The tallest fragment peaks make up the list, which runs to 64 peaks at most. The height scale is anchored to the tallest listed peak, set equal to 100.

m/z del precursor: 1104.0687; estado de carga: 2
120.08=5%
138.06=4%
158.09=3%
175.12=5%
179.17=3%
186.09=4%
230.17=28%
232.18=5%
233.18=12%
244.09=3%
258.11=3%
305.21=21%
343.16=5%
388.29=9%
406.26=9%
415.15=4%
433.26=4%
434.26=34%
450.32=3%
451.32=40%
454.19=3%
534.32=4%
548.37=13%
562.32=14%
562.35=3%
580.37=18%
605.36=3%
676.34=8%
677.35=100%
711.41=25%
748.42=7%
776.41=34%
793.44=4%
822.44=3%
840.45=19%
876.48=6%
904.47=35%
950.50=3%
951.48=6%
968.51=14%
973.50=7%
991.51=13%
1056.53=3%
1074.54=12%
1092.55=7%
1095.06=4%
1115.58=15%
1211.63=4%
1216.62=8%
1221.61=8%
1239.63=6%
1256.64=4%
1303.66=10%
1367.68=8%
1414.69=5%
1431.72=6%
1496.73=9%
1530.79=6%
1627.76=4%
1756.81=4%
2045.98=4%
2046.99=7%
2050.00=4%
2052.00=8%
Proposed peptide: [TMTpro]-EQDVQSTFQEMEK[TMTpro], probability 99%
Mods: a TMTpro tag on the N-terminus and a TMTpro tag on K13
Intensity explained: 79%
Organism: Mus musculus
Precursor neutral mass: 2206.123 Da
Matched peaks: immonium F at 120.08 | int. QD at 244.09 | int. QE at 258.11 | cleaved tag at 305.21 | int. QDV at 343.16 | a1 at 406.26 | b1 at 434.26 | y1 at 451.32 | a2 at 534.32 | b2 at 562.32 | y2-H2O at 562.35 | y2 at 580.37 | b3 at 677.35 | y3 at 711.41 | a4 at 748.42 | b4 at 776.41 | y4-H2O at 822.44 | y4 at 840.45 | a5 at 876.48 | b5 at 904.47 | y5-H2O at 950.50 | y5-NH3 at 951.48 | y5 at 968.51 | b6-H2O at 973.50 | b6 at 991.51 | b7-H2O at 1074.54 | b7 at 1092.55 | parent-H2O++ at 1095.06 | y6 at 1115.58 | a8 at 1211.63 | y7 at 1216.62 | b8-H2O at 1221.61 | b8 at 1239.63 | y8 at 1303.66 | b9 at 1367.68 | y9-NH3 at 1414.69 | y9 at 1431.72 | b10 at 1496.73 | y10 at 1530.79 | b11 at 1627.76 | b12 at 1756.81

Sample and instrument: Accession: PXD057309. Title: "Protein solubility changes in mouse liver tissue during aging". Source species: Mus musculus. The enzyme used for digestion was trypsin. Precursors were fragmented using HCD; instrument: Orbitrap Exploris 480.